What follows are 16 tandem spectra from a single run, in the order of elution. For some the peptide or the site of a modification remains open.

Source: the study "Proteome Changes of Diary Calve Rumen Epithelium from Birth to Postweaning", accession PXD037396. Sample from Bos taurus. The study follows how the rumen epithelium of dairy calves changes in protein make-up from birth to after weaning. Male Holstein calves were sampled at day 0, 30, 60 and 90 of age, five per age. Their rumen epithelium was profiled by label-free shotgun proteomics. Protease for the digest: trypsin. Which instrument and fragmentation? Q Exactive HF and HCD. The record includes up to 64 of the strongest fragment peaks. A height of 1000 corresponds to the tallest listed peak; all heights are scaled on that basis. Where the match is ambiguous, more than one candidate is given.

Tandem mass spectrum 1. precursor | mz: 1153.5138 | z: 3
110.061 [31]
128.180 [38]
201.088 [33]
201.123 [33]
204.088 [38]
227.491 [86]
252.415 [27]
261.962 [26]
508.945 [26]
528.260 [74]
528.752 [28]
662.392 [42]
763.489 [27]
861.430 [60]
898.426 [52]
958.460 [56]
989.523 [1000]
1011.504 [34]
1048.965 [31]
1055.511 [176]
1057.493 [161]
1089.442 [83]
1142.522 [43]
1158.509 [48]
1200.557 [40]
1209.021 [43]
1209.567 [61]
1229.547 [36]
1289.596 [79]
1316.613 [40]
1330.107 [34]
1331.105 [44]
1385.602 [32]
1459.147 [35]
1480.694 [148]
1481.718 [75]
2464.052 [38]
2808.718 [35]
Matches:
- EVAENQQNQTSDPEEEKGSQSSPPAESQSSPR picked at isotope +1, probability 85%
Molecular formula: C137H217N43O62
Calculated mass: 3456.5149 Da
Matched intensity: 26%
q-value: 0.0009
Species: Bos taurus
Residues whose order the peaks leave open: E1-Q7, N8-Q9, P13-S21, P24-R32
Marked peaks: a2 at 201.123, y10++ at 528.260, y9 at 958.460, y20-NH3++ at 1048.965, y10 at 1055.511, y20++ at 1057.493, b10 at 1142.522, b21++ at 1158.509, y23++ at 1209.021, b11 at 1229.547, y25++ at 1330.107, y26-NH3++ at 1385.602

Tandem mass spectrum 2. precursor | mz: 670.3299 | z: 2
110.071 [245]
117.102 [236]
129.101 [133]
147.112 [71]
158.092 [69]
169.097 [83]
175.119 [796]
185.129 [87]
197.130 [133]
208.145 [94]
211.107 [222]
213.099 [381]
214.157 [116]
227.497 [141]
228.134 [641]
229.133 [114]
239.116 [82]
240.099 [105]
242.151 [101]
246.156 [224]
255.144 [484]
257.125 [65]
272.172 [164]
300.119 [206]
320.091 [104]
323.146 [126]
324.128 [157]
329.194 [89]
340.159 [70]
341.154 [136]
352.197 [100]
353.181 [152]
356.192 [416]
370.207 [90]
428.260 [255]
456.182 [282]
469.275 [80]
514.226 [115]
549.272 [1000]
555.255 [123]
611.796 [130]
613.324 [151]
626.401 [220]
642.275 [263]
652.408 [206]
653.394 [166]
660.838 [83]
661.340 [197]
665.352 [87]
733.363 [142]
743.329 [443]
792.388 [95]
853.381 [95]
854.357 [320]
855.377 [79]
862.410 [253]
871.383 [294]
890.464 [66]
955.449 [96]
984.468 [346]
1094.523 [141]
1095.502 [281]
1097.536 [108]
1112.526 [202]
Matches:
- VQQLQTSVDQHG, probability 99%
Molecular formula: C55H90N18O21
Calculated mass: 1338.6528 Da
Matched intensity: 45%
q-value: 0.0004
Species: Bos taurus
Residues whose order the peaks leave open: V1-Q2, H11-G12
Marked peaks: immonium H at 110.071, b2-NH3 at 211.107, y2 at 213.099, b2 at 228.134, int. QQ at 257.125, y3-H2O at 323.146, y3-NH3 at 324.128, y3 at 341.154, b3 at 356.192, int. QQL at 370.207, y4 at 456.182, b4 at 469.275, y5 at 555.255, y11-H2O++ at 611.796, y6 at 642.275, precursor-H2O++ at 661.340, y7 at 743.329, y8-H2O at 853.381, y8-NH3 at 854.357, y8 at 871.383, y9 at 984.468, y10-H2O at 1094.523, y10-NH3 at 1095.502, y10 at 1112.526

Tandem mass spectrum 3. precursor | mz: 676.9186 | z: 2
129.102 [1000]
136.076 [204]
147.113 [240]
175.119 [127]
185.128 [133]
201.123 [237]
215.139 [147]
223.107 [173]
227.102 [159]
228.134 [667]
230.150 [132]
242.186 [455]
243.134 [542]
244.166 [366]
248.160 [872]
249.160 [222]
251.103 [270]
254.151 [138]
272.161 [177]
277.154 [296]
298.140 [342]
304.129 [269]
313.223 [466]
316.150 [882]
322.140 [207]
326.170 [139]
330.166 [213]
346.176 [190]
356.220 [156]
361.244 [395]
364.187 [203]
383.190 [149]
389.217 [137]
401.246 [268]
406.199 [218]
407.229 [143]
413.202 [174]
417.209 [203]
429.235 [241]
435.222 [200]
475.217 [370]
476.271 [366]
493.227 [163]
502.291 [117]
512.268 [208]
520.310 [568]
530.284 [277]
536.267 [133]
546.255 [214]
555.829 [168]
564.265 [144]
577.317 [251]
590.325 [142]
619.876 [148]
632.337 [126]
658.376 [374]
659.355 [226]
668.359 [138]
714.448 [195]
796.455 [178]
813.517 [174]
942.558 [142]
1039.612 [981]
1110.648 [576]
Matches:
- IKAPEVTIQKPK picked at isotope +1, probability 99%
Molecular formula: C62H110N16O17
Calculated mass: 1350.8235 Da
Matched intensity: 35%
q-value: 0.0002
Species: Bos taurus
Residues whose order the peaks leave open: T7-K10
Marked peaks: y1-H2O at 129.102, y1 at 147.113, b2 at 242.186, y2 at 244.166, int. APE at 298.140, b3 at 313.223, int. PEV at 326.170, int. EVT at 330.166, y9++ at 520.310, y10++ at 555.829, y11++ at 619.876, int. PEVTIQ at 668.359, y6 at 714.448, y7 at 813.517, y8 at 942.558, y9 at 1039.612, y10 at 1110.648

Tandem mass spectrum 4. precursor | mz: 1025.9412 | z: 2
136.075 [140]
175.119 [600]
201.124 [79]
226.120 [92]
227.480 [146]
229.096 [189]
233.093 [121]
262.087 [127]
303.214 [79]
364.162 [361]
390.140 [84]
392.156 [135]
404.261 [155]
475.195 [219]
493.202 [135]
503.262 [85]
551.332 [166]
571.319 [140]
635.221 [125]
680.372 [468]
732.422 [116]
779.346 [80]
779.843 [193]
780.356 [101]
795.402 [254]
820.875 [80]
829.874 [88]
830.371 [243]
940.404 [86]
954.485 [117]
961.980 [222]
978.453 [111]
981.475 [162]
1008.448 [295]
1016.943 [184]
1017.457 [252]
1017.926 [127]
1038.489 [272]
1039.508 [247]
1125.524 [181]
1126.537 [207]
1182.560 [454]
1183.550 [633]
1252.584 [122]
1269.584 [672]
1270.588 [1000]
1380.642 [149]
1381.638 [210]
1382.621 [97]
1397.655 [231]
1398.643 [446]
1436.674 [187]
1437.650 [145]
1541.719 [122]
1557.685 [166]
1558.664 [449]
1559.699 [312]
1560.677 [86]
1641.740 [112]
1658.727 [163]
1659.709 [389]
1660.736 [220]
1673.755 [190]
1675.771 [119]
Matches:
- GGGGYTC(cam)QSGSGWDEFTKR picked at isotope +1, probability 90%
- GGGGYTC(cam)Q(deam)SGSGWDEFTKR, probability 5%
The 1 Da shift has two readings: isotope or deamidation.
Molecular formula: C86H124N26O31S
Calculated mass: 2048.8647 Da
Matched intensity: 57%
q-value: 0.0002
Species: Bos taurus
Residues whose order the peaks leave open: none
Marked peaks for the leading candidate: immonium Y at 136.075, y1 at 175.119, b4 at 229.096, int. TC(cam) at 262.087, y2 at 303.214, a5 at 364.162, b5 at 392.156, y3 at 404.261, b6-H2O at 475.195, b6 at 493.202, y4 at 551.332, b7-H2O at 635.221, y5 at 680.372, y13++ at 779.346, y13++ iso1 at 779.843, y6 at 795.402, y14-H2O++ at 820.875, y14++ at 829.874, y14++ iso1 at 830.371, y7 at 981.475, precursor-NH3++ at 1016.943, y8 at 1038.489, y9 at 1125.524, y9 iso1 at 1126.537, y10 at 1182.560, y11-NH3 at 1252.584, y11 at 1269.584, y11 iso1 at 1270.588, y12-NH3 at 1380.642, y12-NH3 iso1 at 1381.638, y12 at 1397.655, y13 at 1557.685, y14 at 1658.727

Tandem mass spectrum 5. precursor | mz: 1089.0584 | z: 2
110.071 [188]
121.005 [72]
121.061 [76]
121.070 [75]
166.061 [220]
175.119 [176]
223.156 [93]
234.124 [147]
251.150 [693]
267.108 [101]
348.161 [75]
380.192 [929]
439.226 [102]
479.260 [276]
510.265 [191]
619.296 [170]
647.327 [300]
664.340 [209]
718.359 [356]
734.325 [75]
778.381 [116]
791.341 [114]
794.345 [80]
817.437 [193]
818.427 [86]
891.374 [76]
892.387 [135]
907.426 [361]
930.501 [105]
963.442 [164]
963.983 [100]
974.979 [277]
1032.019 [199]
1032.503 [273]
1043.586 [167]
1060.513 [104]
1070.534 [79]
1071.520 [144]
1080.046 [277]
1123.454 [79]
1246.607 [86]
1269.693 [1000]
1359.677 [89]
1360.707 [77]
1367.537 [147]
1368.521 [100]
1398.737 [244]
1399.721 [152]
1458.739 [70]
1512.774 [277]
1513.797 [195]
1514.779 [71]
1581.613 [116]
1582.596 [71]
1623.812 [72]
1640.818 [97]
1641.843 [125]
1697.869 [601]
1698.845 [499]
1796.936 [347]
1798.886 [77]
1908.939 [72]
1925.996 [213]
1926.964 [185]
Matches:
- IHEVGQNEPELLVAHAYTR picked at isotope +1, probability 99%
Molecular formula: C96H150N28O30
Calculated mass: 2175.1073 Da
Matched intensity: 65%
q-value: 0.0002
Species: Bos taurus
Residues whose order the peaks leave open: P9-E10, Y17-T18
Marked peaks: immonium H at 110.071, y1 at 175.119, a2 at 223.156, b2 at 251.150, int. HE at 267.108, b3 at 380.192, y3 at 439.226, b4 at 479.260, y4 at 510.265, y5 at 647.327, b6 at 664.340, y6 at 718.359, b7 at 778.381, y7 at 817.437, b8 at 907.426, y8 at 930.501, y18++ at 1032.019, y9 at 1043.586, precursor-NH3++ at 1080.046, b11 at 1246.607, y11 at 1269.693, b12 at 1359.677, y12 at 1398.737, b13 at 1458.739, y13 at 1512.774, y14-NH3 at 1623.812, y14 at 1640.818, y15 at 1697.869, y16 at 1796.936, y17-NH3 at 1908.939, y17 at 1925.996

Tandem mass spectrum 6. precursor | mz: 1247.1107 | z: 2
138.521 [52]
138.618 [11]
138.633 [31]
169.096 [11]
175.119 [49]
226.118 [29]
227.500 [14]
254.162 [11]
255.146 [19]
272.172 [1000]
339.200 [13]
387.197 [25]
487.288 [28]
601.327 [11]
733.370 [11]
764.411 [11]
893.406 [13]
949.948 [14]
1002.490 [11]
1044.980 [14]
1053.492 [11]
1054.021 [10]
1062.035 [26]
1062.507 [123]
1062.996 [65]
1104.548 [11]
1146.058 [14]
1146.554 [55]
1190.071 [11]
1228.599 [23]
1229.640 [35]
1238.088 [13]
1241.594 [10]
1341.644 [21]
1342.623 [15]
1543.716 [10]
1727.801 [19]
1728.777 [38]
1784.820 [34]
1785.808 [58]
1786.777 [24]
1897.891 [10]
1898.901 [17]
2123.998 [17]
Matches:
- LSPAPQ(deam)LGPSSDTHTYYSESVVR picked at isotope +1, probability 85%
Molecular formula: C109H166N28O39
Calculated mass: 2491.1867 Da
Matched intensity: 22%
Species: Bos taurus
Residues whose order the peaks leave open: P3-A4, P5-Q6, P9-S10, S11-D12, T13-T15, Y16-V22
Marked peaks: y1 at 175.119, y8 at 1002.490, y19-H2O++ at 1053.492, y19++ at 1062.507, y21++ at 1146.554, y22++ at 1190.071, precursor-NH3++ at 1238.088, y11 at 1341.644, y13 at 1543.716, y15 at 1727.801, y16 at 1784.820, y16 iso1 at 1785.808, y17 at 1897.891, y17 iso1 at 1898.901, y19 at 2123.998

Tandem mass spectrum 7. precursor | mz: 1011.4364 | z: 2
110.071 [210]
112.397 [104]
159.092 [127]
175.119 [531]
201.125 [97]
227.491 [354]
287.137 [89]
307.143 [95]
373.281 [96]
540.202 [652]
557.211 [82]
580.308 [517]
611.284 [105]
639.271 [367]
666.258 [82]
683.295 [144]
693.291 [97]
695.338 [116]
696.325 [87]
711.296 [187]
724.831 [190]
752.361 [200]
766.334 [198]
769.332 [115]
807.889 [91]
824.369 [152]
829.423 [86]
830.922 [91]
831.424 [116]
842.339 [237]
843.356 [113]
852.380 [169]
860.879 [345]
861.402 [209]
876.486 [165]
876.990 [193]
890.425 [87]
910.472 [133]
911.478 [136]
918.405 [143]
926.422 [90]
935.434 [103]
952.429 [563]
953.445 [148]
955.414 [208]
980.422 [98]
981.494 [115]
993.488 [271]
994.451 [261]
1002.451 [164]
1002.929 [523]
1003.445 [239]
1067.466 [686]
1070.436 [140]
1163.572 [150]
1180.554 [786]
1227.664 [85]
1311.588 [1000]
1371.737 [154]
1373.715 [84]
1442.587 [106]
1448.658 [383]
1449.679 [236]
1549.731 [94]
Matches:
- WN(deam)GNTHMIDQEDLYER, probability 98%
Molecular formula: C86H124N24O31S
Calculated mass: 2020.8585 Da
Matched intensity: 57%
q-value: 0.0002
Species: Bos taurus
Residues whose order the peaks leave open: G3-T5, L13-E15
Marked peaks: immonium H at 110.071, immonium W at 159.092, y1 at 175.119, y2-NH3 at 287.137, y4 at 580.308, a6 at 683.295, y5 at 695.338, b6 at 711.296, y11++ at 724.831, y12-H2O++ at 766.334, b13-H2O++ at 769.332, y6 at 824.369, b7 at 842.339, y14-NH3++ at 852.380, y14++ at 860.879, y15++ at 918.405, y7 at 952.429, b8 at 955.414, precursor-H2O++ at 1002.451, precursor-NH3++ at 1002.929, y8 at 1067.466, b9 at 1070.436, y9 at 1180.554, y10 at 1311.588, b12 at 1442.587, y11 at 1448.658

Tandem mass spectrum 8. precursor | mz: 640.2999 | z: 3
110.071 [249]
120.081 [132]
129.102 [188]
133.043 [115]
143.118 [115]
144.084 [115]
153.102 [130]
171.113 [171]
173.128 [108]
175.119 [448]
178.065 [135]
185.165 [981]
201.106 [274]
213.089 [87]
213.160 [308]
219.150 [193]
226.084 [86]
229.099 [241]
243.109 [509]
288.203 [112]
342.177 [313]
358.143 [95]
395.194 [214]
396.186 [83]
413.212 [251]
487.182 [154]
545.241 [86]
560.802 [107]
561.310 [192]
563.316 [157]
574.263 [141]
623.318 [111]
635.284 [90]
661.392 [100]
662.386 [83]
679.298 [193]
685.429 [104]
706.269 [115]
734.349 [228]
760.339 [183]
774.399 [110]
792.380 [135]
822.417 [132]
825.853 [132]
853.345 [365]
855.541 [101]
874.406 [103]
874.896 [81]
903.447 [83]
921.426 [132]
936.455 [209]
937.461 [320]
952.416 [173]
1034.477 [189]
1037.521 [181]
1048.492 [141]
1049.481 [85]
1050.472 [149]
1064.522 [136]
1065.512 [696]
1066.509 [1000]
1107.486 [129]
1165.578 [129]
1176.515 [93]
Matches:
- VAPMLETSHVFC(cam)C(cam)PNR picked at isotope +1, probability 99%
Molecular formula: C81H128N24O24S3
Calculated mass: 1916.8695 Da
Matched intensity: 21%
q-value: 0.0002
Species: Bos taurus
Residues whose order the peaks leave open: V1-A2, L5-T7, C12-N15
Marked peaks: immonium H at 110.071, immonium F at 120.081, immonium C(cam) at 133.043, a2 at 143.118, b2-H2O at 153.102, b2 at 171.113, y1 at 175.119, y8++ at 545.241, b6-H2O at 623.318, y5 at 706.269, y12++ at 760.339, y13++ at 825.853, y6 at 853.345, y14++ at 874.406, y7 at 952.416, y9 at 1176.515

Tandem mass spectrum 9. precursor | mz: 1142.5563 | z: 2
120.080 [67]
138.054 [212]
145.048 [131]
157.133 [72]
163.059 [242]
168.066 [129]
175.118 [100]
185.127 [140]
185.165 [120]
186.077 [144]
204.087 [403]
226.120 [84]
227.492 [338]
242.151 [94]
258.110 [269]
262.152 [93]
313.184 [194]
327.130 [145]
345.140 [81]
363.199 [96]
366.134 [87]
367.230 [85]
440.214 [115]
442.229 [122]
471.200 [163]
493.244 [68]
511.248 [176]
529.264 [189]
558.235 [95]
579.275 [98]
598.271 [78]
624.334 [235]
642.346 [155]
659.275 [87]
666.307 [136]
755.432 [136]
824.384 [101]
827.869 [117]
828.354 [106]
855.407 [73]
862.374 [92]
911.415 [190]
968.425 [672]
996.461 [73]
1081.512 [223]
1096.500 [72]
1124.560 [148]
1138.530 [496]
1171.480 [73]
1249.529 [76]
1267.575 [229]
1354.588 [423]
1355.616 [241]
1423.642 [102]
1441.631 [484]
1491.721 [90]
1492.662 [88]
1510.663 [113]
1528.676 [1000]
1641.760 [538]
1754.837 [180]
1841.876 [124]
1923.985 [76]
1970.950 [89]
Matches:
- AIQESLLSSSEGLGSGTSSETSR picked at isotope +1, probability 99%
Molecular formula: C91H155N27O41
Calculated mass: 2282.0874 Da
Matched intensity: 65%
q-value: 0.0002
Species: Bos taurus
Residues whose order the peaks leave open: A1-I2, G16-T17, S19-E20
Marked peaks: a2 at 157.133, y1 at 175.118, b2 at 185.127, int. IQ at 242.151, int. QE at 258.110, y2 at 262.152, b3 at 313.184, int. QES-H2O at 327.130, int. QES at 345.140, y3 at 363.199, b4 at 442.229, b5-H2O at 511.248, b5 at 529.264, y5 at 579.275, b6-H2O at 624.334, b6 at 642.346, y6 at 666.307, b7 at 755.432, y8 at 824.384, y9 at 911.415, y10 at 968.425, y11 at 1081.512, y12 at 1138.530, y13 at 1267.575, y14 at 1354.588, y15-H2O at 1423.642, y15 at 1441.631, y16-H2O at 1510.663, y16 at 1528.676, y17 at 1641.760, y18 at 1754.837, y19 at 1841.876

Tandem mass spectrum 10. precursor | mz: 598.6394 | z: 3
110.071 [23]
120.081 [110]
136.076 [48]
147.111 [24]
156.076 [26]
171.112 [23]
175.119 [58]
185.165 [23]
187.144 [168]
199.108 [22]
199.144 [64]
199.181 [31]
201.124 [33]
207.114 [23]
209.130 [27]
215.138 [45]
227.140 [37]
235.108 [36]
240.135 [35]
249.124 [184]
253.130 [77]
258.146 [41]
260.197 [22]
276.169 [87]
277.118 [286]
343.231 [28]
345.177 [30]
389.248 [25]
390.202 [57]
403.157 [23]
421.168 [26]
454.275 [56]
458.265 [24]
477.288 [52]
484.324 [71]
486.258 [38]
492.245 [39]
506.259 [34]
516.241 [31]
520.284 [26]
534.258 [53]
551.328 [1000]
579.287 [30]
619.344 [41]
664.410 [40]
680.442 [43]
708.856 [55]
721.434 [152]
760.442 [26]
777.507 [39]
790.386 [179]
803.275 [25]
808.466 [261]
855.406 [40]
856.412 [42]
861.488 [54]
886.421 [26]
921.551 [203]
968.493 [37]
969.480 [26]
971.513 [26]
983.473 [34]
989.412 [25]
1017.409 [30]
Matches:
- TLYSSAENEPPVPLVR + a sodium ion in place of a proton (+21.982 Da) (site open), probability 40%
Marked peaks: immonium Y at 136.076, y1 at 175.119, a2 at 187.144, b2 at 215.138, y7++ at 389.248, y4 at 484.324, b5-H2O at 534.258, y6 at 680.442, y13++ at 708.856, y7 at 777.507, y14++ at 790.386, a9 at 989.412, b9 at 1017.409

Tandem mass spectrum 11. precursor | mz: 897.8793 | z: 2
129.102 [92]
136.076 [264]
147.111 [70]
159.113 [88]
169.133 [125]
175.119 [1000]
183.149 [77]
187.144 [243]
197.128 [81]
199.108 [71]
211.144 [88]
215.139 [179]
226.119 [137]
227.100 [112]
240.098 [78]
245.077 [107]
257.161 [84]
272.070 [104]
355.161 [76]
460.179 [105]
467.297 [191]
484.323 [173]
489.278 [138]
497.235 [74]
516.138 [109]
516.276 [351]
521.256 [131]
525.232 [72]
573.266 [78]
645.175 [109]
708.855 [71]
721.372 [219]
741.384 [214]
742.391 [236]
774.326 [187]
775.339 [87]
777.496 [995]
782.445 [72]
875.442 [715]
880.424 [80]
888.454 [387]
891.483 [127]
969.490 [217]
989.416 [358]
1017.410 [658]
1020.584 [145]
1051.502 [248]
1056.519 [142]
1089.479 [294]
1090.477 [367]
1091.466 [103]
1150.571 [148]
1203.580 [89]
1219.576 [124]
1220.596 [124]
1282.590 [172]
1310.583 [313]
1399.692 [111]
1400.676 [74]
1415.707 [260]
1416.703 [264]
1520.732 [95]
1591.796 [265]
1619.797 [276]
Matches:
- C(cam)Q(-nh3)EDEVC(cam)GISIGTSEK, probability 40%
Marked peaks: y1-H2O at 129.102, y1 at 147.111, b2 at 272.070, b4 at 516.138, y5 at 521.256, b5 at 645.175, y7 at 721.372, y9 at 891.483, y10 at 1051.502, y11 at 1150.571

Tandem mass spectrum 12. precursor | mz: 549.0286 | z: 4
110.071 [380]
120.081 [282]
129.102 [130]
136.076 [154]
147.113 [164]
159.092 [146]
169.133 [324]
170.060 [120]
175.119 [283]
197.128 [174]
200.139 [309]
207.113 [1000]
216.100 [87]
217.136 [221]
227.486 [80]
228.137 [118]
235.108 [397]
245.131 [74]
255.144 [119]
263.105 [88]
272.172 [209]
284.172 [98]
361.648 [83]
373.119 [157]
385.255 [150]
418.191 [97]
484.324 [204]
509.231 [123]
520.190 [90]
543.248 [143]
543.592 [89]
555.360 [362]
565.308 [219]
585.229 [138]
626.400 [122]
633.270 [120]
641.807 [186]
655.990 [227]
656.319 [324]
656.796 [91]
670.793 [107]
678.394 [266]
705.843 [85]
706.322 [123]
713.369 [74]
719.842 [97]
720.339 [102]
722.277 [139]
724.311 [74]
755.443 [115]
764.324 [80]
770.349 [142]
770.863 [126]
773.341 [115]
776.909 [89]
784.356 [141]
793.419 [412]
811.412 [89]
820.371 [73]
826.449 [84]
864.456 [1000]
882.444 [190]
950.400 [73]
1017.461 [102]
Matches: none found

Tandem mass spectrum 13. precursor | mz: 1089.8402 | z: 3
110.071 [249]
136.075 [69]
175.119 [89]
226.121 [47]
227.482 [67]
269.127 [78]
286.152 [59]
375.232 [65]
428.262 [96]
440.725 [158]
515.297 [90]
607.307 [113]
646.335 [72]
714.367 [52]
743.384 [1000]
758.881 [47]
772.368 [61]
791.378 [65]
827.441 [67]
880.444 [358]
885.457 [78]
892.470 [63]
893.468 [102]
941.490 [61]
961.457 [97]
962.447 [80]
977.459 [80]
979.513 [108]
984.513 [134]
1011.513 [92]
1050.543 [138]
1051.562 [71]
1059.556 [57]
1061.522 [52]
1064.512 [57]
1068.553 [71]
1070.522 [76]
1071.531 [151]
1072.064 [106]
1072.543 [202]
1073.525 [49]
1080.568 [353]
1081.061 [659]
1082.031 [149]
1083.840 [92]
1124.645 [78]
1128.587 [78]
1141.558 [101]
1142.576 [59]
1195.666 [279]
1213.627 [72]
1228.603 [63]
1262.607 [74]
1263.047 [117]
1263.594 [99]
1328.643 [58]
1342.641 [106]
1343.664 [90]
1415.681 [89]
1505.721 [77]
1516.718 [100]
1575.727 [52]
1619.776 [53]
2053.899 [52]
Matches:
- ERPISMINEASNYNMTSDYAVHPMSPVGR picked at isotope +1, probability 98%
Molecular formula: C138H216N40O46S3
Calculated mass: 3265.4955 Da
Matched intensity: 53%
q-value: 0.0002
Species: Bos taurus
Residues whose order the peaks leave open: E1-R2, P3-M6, P26-G28
Marked peaks: immonium H at 110.071, immonium Y at 136.075, y1 at 175.119, b2-NH3 at 269.127, b2 at 286.152, y4 at 428.262, y8++ at 440.725, y5 at 515.297, y11++ at 607.307, y6 at 646.335, b6 at 714.367, y7 at 743.384, b7 at 827.441, y8 at 880.444, b8 at 941.490, y9 at 979.513, y10 at 1050.543, b9 at 1070.522, b9 iso1 at 1071.531, b9 iso2 at 1072.543, precursor-NH3+++ at 1083.840, b10 at 1141.558, y11 at 1213.627, b11 at 1228.603, y12 at 1328.643, b12 at 1342.641, y13 at 1415.681, b13 at 1505.721, y14 at 1516.718, b14 at 1619.776, b18 at 2053.899

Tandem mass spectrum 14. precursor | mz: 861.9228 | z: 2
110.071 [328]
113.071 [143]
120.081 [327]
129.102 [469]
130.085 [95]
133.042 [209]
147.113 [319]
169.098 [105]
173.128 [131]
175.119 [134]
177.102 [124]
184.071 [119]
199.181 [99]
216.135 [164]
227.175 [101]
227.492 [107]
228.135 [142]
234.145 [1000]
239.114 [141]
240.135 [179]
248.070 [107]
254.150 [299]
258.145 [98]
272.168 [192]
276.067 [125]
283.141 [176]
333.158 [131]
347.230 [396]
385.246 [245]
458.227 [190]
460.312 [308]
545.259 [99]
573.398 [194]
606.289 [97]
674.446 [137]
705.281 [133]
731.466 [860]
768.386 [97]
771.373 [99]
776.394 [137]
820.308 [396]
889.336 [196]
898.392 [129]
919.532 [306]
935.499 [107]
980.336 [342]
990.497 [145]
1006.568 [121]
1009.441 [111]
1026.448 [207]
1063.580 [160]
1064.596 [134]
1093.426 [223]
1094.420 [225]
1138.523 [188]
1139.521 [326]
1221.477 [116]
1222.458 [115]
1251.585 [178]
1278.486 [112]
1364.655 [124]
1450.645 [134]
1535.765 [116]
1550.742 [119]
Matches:
- KTEMEIVDGLIEGC(cam)K picked at isotope +1, probability 65%
- KQAEETYENIPGQSK picked at isotope +1, probability 5%
The evidence is split between these peptides.
Marked peaks for the leading candidate: y1-H2O at 129.102, y1-NH3 at 130.085, immonium C(cam) at 133.042, y1 at 147.113, y5 at 606.289, y7 at 776.394, y9 at 990.497

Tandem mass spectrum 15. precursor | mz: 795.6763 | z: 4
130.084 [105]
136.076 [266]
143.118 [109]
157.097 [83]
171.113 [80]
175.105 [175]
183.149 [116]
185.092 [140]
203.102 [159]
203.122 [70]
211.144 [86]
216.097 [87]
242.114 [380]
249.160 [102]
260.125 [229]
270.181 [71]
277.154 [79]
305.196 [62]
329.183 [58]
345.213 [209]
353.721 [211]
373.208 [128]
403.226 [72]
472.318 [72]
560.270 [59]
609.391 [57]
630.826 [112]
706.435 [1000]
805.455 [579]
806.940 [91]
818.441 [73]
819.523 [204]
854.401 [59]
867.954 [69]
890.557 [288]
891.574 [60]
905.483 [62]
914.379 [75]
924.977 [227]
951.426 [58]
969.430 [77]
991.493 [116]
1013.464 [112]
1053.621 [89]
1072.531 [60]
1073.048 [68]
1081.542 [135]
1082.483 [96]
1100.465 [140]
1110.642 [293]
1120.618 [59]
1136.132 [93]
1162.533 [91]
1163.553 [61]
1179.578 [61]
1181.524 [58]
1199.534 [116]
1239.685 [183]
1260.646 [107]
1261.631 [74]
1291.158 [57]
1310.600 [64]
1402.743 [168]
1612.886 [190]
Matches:
- ITNNVQRPGFASHAAGINPSELVPYGLSLR picked at isotope +1, probability 60%
Marked peaks: immonium Y at 136.076, b3 at 329.183, y7++ at 403.226, y7 at 805.455, b17++ at 867.954, b18++ at 924.977, b21-H2O++ at 1072.531, b21++ at 1081.542, b27++ at 1402.743

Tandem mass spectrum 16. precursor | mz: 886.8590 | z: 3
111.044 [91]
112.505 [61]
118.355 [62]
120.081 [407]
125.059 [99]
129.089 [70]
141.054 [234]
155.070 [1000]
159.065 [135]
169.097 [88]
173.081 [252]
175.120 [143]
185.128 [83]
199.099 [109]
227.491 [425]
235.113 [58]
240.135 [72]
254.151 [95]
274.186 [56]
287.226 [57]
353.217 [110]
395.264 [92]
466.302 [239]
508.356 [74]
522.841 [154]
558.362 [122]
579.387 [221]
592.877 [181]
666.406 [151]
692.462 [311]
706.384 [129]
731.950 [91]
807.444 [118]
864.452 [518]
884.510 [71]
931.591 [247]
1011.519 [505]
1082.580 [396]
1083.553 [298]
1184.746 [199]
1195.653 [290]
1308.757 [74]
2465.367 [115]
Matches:
- APALLLIPAALASFILAFGTGVEFVR picked at isotope +1, probability 99%
Molecular formula: C129H205N29O31
Calculated mass: 2656.5356 Da
Matched intensity: 52%
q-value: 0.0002
Species: Bos taurus
Residues whose order the peaks leave open: A1-P2, P8-A10, L11-F14, G21-F24
Marked peaks: immonium F at 120.081, b2 at 169.097, y1 at 175.120, int. AL at 185.128, b3 at 240.135, y2 at 274.186, b4 at 353.217, int. PALL at 395.264, b5 at 466.302, b6 at 579.387, b7 at 692.462, y6 at 706.384, y7 at 807.444, y8 at 864.452, b10 at 931.591, y9 at 1011.519, y10 at 1082.580, b13-H2O at 1184.746, y11 at 1195.653, y12 at 1308.757